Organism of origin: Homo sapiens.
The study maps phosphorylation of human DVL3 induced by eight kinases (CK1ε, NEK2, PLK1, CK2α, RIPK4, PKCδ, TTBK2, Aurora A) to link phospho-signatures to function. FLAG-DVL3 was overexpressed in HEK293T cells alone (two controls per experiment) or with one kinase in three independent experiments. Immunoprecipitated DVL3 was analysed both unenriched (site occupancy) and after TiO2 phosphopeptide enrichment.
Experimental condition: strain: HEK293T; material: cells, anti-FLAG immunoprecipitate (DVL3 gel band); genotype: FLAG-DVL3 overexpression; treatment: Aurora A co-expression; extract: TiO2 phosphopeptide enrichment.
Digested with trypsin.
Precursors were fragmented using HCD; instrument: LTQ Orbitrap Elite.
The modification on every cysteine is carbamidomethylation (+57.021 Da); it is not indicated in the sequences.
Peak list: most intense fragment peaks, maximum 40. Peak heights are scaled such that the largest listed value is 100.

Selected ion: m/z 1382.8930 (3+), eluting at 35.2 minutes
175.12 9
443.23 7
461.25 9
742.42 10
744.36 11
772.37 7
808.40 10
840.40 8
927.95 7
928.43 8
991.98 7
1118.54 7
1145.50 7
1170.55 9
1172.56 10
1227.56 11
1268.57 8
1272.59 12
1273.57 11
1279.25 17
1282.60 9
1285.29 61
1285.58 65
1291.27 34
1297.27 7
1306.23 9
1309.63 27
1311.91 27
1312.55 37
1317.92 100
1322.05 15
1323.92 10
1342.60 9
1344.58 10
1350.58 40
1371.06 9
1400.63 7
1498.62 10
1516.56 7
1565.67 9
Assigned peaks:
y1 +R 175.12
y4 +SAQ 461.25
y7 +S[+79.9663]LV 840.40
b8 744.36
b12 1172.56
b13 +H 1309.63
b15++ +PH 772.37
y4-H2O 443.23
y7-H3PO4 742.42
y11-H3PO4 1268.57
b20-H3PO4++ 927.95
b21-H3PO4++ 991.98
b25-H3PO4++ 1227.56
Interpretation: TGGIGDSRPPSFHPHAGGGS[+79.9663]QENLDNDT[+79.9663]ETDS[+79.9663]LVSAQR
Probability correct: 30%
Competing matches: TGGIGDSRPPSFHPHAGGGS[+79.9663]QENLDNDTET[+79.9663]DS[+79.9663]LVSAQR (prob. 25%); TGGIGDSRPPSFHPHAGGGS[+79.9663]QENLDNDTET[+79.9663]DSLVS[+79.9663]AQR (prob. 10%); TGGIGDSRPPSFHPHAGGGS[+79.9663]QENLDNDT[+79.9663]ETDSLVS[+79.9663]AQR (prob. 10%)
The fragments leave the site open.
Measured neutral mass: 4145.657 Da